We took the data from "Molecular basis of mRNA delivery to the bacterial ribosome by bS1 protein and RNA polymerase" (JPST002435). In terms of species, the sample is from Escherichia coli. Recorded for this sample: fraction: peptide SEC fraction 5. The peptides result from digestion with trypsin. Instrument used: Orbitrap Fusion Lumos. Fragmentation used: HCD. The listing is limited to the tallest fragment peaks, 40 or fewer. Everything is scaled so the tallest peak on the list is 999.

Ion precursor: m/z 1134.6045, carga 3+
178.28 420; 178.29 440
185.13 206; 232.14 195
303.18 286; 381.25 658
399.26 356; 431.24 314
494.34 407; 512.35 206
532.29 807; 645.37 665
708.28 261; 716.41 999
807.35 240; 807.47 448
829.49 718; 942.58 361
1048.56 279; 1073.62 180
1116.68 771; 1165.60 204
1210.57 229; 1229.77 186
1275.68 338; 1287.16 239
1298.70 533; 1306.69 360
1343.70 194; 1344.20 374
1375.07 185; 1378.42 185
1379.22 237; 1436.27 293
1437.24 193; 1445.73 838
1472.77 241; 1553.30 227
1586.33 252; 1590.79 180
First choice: ALITLPENAHVM(ox)PPVVIEDASDMLLAITQAGR (90%)
Calculated mass: 3400.7734 Da
Precursor mass error: +5.4 ppm
Cleavages seen: 15 of 31
From protein: DNA topoisomerase 4 subunit A (parC, P0AFI3)
Residues: 620-651
Taxon: Escherichia coli
Peak labels: 185.13 = b2; 232.14 = y2; 303.18 = y3; 381.25 = b4-H2O; 399.26 = b4; 431.24 = y4; 494.34 = b5-H2O; 512.35 = b5; 532.29 = y5; 645.37 = y6; 716.41 = y7; 829.49 = y8; 942.58 = y9; 1048.56 = y20++; 1073.62 = y10; 1275.68 = y12; 1287.16 = b24++; 1306.69 = b12; 1343.70 = b25++; 1344.20 = b25++ isotope; 1379.22 = b26++; 1445.73 = y27++; 1590.79 = y15